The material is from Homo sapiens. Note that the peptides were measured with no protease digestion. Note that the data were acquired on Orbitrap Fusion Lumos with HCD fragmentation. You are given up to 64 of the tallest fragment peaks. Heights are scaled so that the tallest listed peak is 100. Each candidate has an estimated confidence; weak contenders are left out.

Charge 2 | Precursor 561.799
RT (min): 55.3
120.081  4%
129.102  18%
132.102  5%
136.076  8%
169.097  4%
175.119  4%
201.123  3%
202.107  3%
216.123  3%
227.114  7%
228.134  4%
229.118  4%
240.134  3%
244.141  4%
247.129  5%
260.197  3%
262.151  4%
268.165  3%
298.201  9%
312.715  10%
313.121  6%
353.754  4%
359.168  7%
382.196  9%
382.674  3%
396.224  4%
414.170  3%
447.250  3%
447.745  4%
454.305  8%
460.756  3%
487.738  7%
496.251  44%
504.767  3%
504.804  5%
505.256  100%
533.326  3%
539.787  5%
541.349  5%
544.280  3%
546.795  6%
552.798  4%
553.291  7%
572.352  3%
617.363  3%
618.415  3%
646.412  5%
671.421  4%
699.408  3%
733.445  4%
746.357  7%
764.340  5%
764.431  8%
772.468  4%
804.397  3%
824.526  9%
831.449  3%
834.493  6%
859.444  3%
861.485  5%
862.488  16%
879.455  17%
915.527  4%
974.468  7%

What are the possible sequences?
SRDFTRLDL (0.99)

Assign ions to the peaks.
132.102 is y1; 247.129 is y2; 617.363 is y5; 764.431 is y6; 879.455 is y7; 244.141 is b2; 359.168 is b3; 382.196 is b6++; 496.251 is b8++; 229.118 is y2-H2O; 227.114 is b2-NH3; 746.357 is b6-NH3; 859.444 is b7-NH3; 974.468 is b8-NH3; 487.738 is b8-NH3++; 552.798 is parent-H2O++; 553.291 is parent-NH3++; 120.081 is immonium F